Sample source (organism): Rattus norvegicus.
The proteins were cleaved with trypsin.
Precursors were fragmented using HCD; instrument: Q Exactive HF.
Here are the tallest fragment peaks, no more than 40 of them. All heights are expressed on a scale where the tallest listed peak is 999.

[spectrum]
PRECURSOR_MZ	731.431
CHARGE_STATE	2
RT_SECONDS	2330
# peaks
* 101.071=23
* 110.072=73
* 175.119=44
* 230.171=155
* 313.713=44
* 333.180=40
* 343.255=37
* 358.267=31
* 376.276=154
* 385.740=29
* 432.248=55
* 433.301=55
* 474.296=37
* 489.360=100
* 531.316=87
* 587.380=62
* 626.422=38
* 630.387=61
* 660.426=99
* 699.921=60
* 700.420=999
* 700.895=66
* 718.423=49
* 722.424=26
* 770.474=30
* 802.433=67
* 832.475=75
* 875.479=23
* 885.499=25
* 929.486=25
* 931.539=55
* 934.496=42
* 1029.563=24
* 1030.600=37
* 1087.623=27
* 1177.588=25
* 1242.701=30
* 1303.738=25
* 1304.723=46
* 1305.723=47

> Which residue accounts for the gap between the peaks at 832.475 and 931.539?
Measured gap 99.064 versus residue mass 99.068: a match to valine (V).

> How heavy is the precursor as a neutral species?
1460.847 Da, calculated as (m/z − 1.00728) × 2.

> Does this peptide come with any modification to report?
Yes: a TMT 6/10/11-plex tag on the N-terminus and a TMT 6/10/11-plex tag on K11.

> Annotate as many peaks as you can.
cleaved tag = 230.171; b1 = 333.180; y1-18 = 358.267; y1 = 376.276; b2 = 432.248; y2 = 433.301; b3 = 531.316; b4 = 630.387; y5 = 660.426; precursor-18^2+ = 722.424; b6 = 802.433; y7 = 832.475; y8 = 931.539; b9 = 1029.563; y9 = 1030.600

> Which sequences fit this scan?
(tmt)-CVVVGDGAVGK(tmt)
ID confidence: near certain

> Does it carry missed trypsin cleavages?
Missed sites: 0.

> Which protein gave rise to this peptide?
Cell division control protein 42 homolog (Cdc42, Q8CFN2), residues 6 to 16; the same sequence is also encoded elsewhere (other genes: 5).

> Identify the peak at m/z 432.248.
The peak at m/z 432.248 is assigned to b2, which represents the first 2 residues (CV), charge 1+.

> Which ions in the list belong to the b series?
b1, b2, b3, b4, b6 and b9.